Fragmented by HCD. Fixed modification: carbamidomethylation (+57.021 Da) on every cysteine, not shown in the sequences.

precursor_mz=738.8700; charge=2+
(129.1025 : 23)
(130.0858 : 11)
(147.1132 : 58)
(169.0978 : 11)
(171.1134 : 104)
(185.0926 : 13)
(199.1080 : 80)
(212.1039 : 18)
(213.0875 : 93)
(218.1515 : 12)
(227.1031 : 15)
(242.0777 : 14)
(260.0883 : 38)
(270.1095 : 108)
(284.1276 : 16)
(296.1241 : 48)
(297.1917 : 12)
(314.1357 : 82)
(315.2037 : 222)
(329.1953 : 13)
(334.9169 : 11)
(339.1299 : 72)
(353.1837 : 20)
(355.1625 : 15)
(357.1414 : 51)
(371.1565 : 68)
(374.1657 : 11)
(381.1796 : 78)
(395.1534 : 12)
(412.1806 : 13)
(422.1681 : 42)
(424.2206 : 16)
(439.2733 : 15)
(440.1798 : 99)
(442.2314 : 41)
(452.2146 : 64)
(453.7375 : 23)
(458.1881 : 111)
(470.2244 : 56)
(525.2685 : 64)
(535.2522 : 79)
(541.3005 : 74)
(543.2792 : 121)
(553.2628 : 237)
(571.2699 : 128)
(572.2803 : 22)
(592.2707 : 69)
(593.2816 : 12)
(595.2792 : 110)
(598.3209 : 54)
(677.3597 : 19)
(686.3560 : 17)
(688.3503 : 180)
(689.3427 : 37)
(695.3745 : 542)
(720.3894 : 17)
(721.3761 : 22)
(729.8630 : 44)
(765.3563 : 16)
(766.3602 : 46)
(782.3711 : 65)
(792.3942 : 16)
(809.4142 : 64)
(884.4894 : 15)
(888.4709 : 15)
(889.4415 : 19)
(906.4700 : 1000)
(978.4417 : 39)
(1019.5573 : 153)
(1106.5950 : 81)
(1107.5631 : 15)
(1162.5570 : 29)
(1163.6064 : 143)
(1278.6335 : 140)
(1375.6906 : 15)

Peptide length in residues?
15 residues.

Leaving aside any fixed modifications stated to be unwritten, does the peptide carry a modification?
No, none to report.

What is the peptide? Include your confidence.
TPDGSLPNPGPEPAK - fairly high, 90%

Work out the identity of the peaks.
- y1, 147.1132
- y2, 218.1515
- y3, 315.2037
- y5, 541.3005
- y6, 598.3209
- y7, 695.3745
- y8, 809.4142
- y9, 906.4700
- y9^2, 453.7375
- y10, 1019.5573
- y11, 1106.5950
- y12, 1163.6064
- y13, 1278.6335
- y14, 1375.6906
- y14^2, 688.3503
- b2, 199.1080
- b3, 314.1357
- b4, 371.1565
- b5, 458.1881
- b6, 571.2699
- b8, 782.3711
- b12, 1162.5570
- y1-18, 129.1025
- y1-17, 130.0858
- y3-18, 297.1917
- y7-18, 677.3597
- y8-17, 792.3942
- y9-18, 888.4709
- y9-17, 889.4415
- b3-18, 296.1241
- b5-18, 440.1798
- b6-18, 553.2628
- a2, 171.1134
- a6, 543.2792
- p-18^2, 729.8630
- internal PA, 169.0978
- internal PD-28, 185.0926
- internal PN, 212.1039
- internal PD, 213.0875
- internal PE, 227.1031
- internal DGS-18, 242.0777
- internal DGS, 260.0883
- internal PDG, 270.1095
- internal GPE, 284.1276
- internal PDGS, 357.1414
- internal PGPE, 381.1796
- internal PDGSL, 470.2244
- internal PNPGPE, 592.2707

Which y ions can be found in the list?
y1, y2, y3, y5, y6, y7, y8, y9, y10, y11, y12, y13 and y14.

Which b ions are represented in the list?
b2, b3, b4, b5, b6, b8 and b12.

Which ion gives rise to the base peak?
The ion y9 gives the peak at m/z 906.4700; it corresponds to the last 9 residues (PNPGPEPAK), charge 1+.

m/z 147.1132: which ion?
m/z 147.1132 corresponds to y1, i.e. the last residue (K), charge 1+.